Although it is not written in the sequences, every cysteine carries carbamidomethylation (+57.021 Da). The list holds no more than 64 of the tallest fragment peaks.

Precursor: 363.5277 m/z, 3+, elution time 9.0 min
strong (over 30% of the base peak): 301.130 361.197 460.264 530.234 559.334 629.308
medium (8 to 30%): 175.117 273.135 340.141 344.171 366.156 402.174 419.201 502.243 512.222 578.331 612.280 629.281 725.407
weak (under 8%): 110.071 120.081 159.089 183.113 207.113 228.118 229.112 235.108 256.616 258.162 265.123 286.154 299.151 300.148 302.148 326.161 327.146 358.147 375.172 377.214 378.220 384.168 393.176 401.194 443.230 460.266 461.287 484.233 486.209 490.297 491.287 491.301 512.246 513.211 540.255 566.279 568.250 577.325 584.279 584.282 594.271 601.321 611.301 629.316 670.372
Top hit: HYTQVVWR, probability 0.99
Modifications: none | Chemical formula: C51H73N15O12 | Bond coverage: 6 of 7 | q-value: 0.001 | Neutral mass: 1087.561 Da
Assigned peaks:
361.197,y2
530.234,b4
629.308,b5
559.334,y4
301.130,b2
273.135,a2
612.280,b5-NH3
402.174,b3
512.222,b4-H2O
502.243,a4
175.117,y1
344.171,y2-NH3
384.168,b3-H2O
460.266,y3
286.154,int VW
110.071,imm(H)
670.372,y5-NH3
159.089,imm(W)
611.301,b5-H2O
513.211,b4-NH3
256.616,b4-H2O^2
393.176,int YTQ
258.162,int VW-CO

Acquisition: Cleaved with trypsin. Measured on TripleTOF 5600.